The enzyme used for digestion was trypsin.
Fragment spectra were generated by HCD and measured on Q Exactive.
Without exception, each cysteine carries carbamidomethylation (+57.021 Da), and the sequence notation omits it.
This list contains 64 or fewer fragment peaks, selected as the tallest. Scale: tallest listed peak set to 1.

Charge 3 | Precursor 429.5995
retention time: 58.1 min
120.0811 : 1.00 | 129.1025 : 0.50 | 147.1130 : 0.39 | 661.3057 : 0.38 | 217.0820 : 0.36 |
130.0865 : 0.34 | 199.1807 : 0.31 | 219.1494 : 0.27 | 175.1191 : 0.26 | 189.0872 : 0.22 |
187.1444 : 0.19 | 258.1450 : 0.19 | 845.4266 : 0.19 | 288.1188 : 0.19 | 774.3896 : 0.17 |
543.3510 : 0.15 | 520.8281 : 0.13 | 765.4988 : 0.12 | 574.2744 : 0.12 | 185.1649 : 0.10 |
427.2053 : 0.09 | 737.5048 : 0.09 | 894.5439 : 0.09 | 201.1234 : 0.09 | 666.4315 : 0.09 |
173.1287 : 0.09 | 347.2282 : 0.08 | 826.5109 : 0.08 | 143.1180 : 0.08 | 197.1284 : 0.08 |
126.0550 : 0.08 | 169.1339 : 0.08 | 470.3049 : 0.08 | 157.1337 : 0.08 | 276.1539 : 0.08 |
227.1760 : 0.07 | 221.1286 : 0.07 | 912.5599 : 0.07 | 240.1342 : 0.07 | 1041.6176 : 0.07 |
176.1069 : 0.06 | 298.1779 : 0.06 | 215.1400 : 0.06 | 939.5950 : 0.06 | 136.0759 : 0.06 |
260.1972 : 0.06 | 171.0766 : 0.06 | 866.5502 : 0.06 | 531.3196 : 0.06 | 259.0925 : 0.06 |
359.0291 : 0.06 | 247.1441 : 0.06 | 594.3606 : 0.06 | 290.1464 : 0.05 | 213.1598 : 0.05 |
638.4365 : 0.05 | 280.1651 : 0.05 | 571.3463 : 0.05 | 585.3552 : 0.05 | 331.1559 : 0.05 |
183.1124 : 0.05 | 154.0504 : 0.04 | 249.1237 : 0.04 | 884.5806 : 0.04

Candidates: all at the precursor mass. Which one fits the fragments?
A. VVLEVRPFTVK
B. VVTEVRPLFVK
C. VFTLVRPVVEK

Option C: VFTLVRPVVEK. In terms of matched b and y ions, the counts are 4 for A, 5 for B and 10 for C.

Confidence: firm, 99%
Fragment annotation: 147.11 is y1, 276.15 is y2, 571.35 is y5, 826.51 is y7, 939.60 is y8, 470.30 is y8++, 520.83 is y9++, 594.36 is y10++, 247.14 is b2, 912.56 is b8, 129.10 is y1-H2O, 130.09 is y1-NH3, 258.15 is y2-H2O, 585.36 is y10-H2O++, 894.54 is b8-H2O, 219.15 is a2, 120.08 is immonium F